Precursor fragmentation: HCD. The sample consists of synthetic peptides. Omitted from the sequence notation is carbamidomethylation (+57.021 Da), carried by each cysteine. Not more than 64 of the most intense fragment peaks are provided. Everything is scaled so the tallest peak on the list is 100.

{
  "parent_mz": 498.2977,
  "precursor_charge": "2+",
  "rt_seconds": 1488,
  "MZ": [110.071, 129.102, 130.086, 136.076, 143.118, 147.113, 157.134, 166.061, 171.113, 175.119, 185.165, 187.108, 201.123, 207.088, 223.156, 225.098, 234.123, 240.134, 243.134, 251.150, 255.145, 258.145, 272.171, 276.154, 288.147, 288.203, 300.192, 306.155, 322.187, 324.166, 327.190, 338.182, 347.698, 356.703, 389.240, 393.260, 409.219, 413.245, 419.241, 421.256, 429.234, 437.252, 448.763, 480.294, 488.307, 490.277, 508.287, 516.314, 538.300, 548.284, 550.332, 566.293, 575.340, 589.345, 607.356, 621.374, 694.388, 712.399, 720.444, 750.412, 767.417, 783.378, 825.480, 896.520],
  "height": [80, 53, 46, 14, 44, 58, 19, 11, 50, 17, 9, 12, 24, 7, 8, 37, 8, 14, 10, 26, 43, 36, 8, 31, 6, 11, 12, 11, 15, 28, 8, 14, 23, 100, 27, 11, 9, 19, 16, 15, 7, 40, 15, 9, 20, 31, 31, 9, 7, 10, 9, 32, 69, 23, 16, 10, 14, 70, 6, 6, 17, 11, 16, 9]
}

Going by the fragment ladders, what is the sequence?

Precursor: m/z 498.2977; charge: 2+; neutral mass: 994.581 Da.

The y series is read from the C-terminus and starts from water plus a proton (19.018):
y1 147.113: +128.095 = K
y2 276.154: +129.041 = E
y3 389.240: +113.086 = L/I
y4 488.307: +99.067 = V
y5 575.340: +87.033 = S
y6 712.399: +137.059 = H
y7 825.480: +113.081 = L/I
y8 896.520: +71.040 = A
Remainder from the last y ion to MH+: 99.07 = V

The b ions, taken from the N-terminus, build up from a proton (1.007):
b2 171.113: +170.106 = a gap, perhaps A + V, or G + L/I
b4 421.256: +250.143 = a gap, perhaps H + L/I
b5 508.287: +87.031 = S
b6 607.356: +99.069 = V
b7 720.444: +113.088 = L/I
From: last b ion; to: whole peptide (MH+ - H2O); difference: 257.13 = a gap, perhaps A + W, or E + K, or R + T

Peptide: VAIHSVLEK | calculated mass: 994.581 Da. The mass differences alone cannot distinguish L from I.

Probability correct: 99%
Assignments: 110.07 (immonium H), 129.10 (y1-H2O), 130.09 (y1-NH3), 143.12 (a2), 147.11 (y1), 171.11 (b2), 187.11 (internal SV), 207.09 (internal HS-H2O), 223.16 (internal IH-CO), 225.10 (internal HS), 243.13 (internal LE), 251.15 (internal IH), 258.15 (y2-H2O), 276.15 (y2), 300.19 (internal SVL), 306.16 (internal HSV-H2O), 322.19 (internal AIH), 324.17 (internal HSV), 338.18 (internal IHS), 347.70 (y6-H2O 2+), 356.70 (y6 2+), 389.24 (y3), 393.26 (a4), 409.22 (internal AIHS), 413.25 (y7 2+), 421.26 (b4), 429.23 (internal SVLE), 437.25 (internal IHSV), 448.76 (y8 2+), 480.29 (a5), 488.31 (y4), 490.28 (b5-H2O), 508.29 (b5), 575.34 (y5), 589.35 (b6-H2O), 607.36 (b6), 694.39 (y6-H2O), 712.40 (y6), 720.44 (b7), 825.48 (y7), 896.52 (y8)